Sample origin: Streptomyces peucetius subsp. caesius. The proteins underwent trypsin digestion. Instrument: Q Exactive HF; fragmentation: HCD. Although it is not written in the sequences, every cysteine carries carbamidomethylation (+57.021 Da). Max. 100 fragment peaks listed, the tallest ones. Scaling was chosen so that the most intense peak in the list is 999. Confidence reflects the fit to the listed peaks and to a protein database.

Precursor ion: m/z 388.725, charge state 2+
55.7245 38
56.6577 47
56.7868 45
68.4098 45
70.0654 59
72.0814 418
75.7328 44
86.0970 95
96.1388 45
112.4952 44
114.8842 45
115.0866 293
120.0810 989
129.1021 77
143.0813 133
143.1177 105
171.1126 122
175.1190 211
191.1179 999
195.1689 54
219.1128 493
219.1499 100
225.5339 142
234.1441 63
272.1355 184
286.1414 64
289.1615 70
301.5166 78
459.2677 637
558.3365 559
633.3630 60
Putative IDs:
1. AFVAVNR | 95%
Mods: none; Chemical formula: C35H57N11O9; Backbone bonds with an ion: 4 of 6; Protein match: DUF3618 domain-containing protein (OGH68_13125, A0ABY6I5R4); Location: 56-62; Taxon: Streptomyces peucetius; Measured neutral mass: 775.435 Da
Marked peaks:
m/z 72.0814: V immonium
m/z 120.0810: F immonium
m/z 143.1177: internal VA-CO
m/z 171.1126: internal VA
m/z 175.1190: y(1)
m/z 191.1179: a(2)
m/z 219.1128: b(2)
m/z 272.1355: y(2)-NH3
m/z 289.1615: y(2)
m/z 459.2677: y(4)
m/z 558.3365: y(5)